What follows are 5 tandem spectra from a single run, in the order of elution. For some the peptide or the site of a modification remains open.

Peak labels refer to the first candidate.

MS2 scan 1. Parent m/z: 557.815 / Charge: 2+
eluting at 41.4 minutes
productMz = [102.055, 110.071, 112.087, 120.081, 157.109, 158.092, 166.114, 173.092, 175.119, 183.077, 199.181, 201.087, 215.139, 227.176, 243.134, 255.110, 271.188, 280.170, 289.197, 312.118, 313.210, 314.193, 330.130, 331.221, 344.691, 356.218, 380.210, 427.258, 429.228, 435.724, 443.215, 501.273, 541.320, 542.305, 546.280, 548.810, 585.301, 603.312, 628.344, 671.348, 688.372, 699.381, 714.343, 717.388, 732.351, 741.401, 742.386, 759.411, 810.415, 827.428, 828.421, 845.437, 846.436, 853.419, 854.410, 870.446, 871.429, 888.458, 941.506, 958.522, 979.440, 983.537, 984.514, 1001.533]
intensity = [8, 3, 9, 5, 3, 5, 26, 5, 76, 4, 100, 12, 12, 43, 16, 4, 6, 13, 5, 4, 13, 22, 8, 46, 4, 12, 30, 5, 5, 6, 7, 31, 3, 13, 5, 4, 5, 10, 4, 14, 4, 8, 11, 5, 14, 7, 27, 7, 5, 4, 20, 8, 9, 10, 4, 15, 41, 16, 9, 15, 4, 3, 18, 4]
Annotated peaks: 175.119 y1+ +R | 331.221 y2+ +R | 280.170 y4++ +LD | 688.372 y5+ +E | 344.691 y5++ | 759.411 y6+ +A | 380.210 y6++ | 888.458 y7+ +E | 1001.533 y8+ +L | 501.273 y8++ | 227.176 b2+ +LL | 356.218 b3+ +E | 427.258 b4+ +A | 157.109 y1-H2O+ | 158.092 y1-NH3+ | 313.210 y2-H2O+ | 314.193 y2-NH3+ | 541.320 y4-H2O+ | 542.305 y4-NH3+ | 671.348 y5-NH3+ | 741.401 y6-H2O+ | 742.386 y6-NH3+ | 870.446 y7-H2O+ | 871.429 y7-NH3+ | 435.724 y7-H2O++ | 983.537 y8-H2O+ | 984.514 y8-NH3+ | 199.181 a2+ | 548.810 prec-H2O++ | 173.092 int. EA-CO | 183.077 int. EA-H2O | 201.087 int. EA | 215.139 int. LE-CO | 243.134 int. LE | 312.118 int. EAE-H2O | 330.130 int. EAE | 443.215 int. LEAE | 102.055 immonium E | 112.087 immonium R-NH3
Shortlist:
#1 LLEAELDRR - 0.98
Source protein: Methylmalonyl Co-A mutase-associated GTPase MeaB (meaB, A0A558G8S4)

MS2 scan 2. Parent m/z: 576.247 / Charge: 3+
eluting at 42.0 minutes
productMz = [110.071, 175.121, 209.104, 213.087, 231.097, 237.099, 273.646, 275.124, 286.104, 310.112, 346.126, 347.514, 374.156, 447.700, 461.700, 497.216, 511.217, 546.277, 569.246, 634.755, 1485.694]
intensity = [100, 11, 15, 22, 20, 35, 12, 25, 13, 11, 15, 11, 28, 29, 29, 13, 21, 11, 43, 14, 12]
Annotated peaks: nothing assigned
Shortlist: not identified

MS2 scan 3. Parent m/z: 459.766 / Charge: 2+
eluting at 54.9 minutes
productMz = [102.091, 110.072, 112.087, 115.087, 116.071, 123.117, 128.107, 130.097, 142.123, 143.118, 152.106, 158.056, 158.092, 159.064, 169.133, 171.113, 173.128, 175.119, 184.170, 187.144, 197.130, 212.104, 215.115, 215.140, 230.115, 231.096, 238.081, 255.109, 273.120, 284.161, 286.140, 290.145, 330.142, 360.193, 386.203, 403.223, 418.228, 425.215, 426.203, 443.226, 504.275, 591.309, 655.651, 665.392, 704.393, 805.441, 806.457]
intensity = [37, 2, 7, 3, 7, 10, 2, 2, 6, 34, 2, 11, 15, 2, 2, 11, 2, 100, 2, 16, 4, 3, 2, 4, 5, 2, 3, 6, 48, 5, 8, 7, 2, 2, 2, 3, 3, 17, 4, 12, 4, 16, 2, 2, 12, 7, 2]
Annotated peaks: nothing assigned
Shortlist: no reliable match

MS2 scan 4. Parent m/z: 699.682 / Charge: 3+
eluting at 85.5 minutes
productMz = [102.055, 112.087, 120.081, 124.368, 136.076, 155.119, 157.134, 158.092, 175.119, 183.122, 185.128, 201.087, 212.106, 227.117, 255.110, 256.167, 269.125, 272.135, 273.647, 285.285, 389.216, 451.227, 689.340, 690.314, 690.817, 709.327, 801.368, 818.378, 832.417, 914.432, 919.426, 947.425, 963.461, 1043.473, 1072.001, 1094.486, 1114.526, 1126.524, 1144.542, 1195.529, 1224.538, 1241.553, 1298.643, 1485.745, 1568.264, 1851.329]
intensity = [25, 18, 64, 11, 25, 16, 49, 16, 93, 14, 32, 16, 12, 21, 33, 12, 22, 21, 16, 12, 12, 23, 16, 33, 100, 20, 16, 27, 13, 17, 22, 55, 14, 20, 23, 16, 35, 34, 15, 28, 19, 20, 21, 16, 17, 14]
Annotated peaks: nothing assigned
Shortlist: no confident match

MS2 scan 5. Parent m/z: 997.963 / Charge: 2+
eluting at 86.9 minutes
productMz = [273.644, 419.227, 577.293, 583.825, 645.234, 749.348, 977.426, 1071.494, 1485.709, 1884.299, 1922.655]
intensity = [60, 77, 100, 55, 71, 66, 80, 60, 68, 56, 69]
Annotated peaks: 419.227 y5+ | 577.293 y7+ +SA | 749.348 y9+ +GD | 645.234 b6+
Shortlist:
#1 DPSESELFIVEGDSAGGSAK - 0.60
#2 something else - 0.40

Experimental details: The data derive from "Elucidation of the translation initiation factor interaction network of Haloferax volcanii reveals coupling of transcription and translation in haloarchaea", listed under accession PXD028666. Organism: Haloferax volcanii. Conditions of this sample: material: cytoplasmic extract, nickel affinity eluate; extract: His6-tag co-affinity isolation, tryptic digest. Peptides were generated by digestion with trypsin. The measurements used LTQ Orbitrap Velos as the mass spectrometer and HCD for fragmentation.